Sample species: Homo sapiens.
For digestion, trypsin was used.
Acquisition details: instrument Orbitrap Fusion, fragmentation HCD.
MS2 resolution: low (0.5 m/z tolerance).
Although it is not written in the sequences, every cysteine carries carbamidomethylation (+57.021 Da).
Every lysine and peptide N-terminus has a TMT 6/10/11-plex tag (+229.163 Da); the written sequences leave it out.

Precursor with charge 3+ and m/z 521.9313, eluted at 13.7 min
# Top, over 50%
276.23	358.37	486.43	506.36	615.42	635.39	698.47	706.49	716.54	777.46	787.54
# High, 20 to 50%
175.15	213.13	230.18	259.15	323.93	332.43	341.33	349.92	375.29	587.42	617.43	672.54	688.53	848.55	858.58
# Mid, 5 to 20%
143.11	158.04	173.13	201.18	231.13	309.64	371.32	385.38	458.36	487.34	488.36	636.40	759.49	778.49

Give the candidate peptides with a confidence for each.
QQETAAAETETR
Reliability: 0.99
Alternative assignments: none

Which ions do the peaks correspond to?
175.15 = y1 +R, 276.23 = y2 +T, 506.36 = y4 +TE, 635.39 = y5 +E, 706.49 = y6 +A, 777.46 = y7 +A, 848.55 = y8 +A, 358.37 = b1 +Q, 486.43 = b2 +Q, 615.42 = b3 +E, 716.54 = b4 +T, 787.54 = b5 +A, 858.58 = b6 +A, 617.43 = y5-H2O, 698.47 = b4-H2O, 458.36 = a2, 587.42 = a3, 688.53 = a4, 759.49 = a5 or y7-H2O, 487.34 = b2 isotope, 636.40 = y5 isotope, 778.49 = y7 isotope